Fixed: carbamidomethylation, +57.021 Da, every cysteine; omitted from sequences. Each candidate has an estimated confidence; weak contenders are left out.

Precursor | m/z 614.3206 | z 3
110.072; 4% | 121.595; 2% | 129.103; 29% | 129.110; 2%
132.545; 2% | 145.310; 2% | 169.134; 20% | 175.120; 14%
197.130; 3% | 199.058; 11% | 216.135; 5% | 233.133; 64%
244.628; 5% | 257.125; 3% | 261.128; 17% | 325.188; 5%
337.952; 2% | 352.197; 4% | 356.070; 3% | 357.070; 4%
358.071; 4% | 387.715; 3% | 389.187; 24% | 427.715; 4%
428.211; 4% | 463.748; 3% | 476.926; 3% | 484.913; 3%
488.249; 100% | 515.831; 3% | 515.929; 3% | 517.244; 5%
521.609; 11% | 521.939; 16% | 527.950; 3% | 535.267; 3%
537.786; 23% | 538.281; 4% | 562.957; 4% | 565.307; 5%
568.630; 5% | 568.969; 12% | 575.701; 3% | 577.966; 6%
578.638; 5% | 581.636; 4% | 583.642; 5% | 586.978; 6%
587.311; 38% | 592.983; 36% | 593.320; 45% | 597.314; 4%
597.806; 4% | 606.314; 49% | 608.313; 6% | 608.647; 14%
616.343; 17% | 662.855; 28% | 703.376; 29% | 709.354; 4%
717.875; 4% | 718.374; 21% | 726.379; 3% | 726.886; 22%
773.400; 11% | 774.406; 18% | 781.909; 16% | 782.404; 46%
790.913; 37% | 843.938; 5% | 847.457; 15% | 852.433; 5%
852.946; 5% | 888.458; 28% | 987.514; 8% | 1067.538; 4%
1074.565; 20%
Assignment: M(+15.99)LQQLHSVNASKPSER
How sure: high, 99%
PTMs: oxidation on M1
Monoisotopic mass: 1839.9261 Da
Precursor error: +7.5 ppm
Matched intensity: 72%
Source protein: Serine/threonine-protein kinase PLK1 (PLK1, P53350)
Organism: Homo sapiens
Order not fixed by the main ion series: P13-E15
Fragment assignments: 488.249 -> y4; 233.133 -> a2; 606.314 -> y11++; 782.404 -> y14-NH3++; 593.320 -> precursor-CH4SO+++ isotope; 790.913 -> y14++; 592.983 -> precursor-CH4SO+++; 703.376 -> y6; 888.458 -> y8; 662.855 -> y12++; 389.187 -> b3; 537.786 -> y10++; 726.886 -> y13++; 718.374 -> y13-NH3++; 1074.565 -> y10; 261.128 -> b2; 616.343 -> y5; 781.909 -> y14-H2O++; 847.457 -> y15++; 608.647 -> precursor-NH3+++; 175.120 -> y1; 608.313 -> precursor-H2O+++; 565.307 -> y15+++; 517.244 -> b4; 325.188 -> b3-CH4SO; 244.628 -> y4++; 216.135 -> int. SK; 717.875 -> y13-H2O++; 110.072 -> imm H; 597.314 -> y11-H2O++; 597.806 -> y11-NH3++; 1067.538 -> b9; 427.715 -> b7++; 257.125 -> int. QQ; 197.130 -> b2-CH4SO; 387.715 -> y7++

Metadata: Sample source (organism): Homo sapiens. Precursors were fragmented using HCD.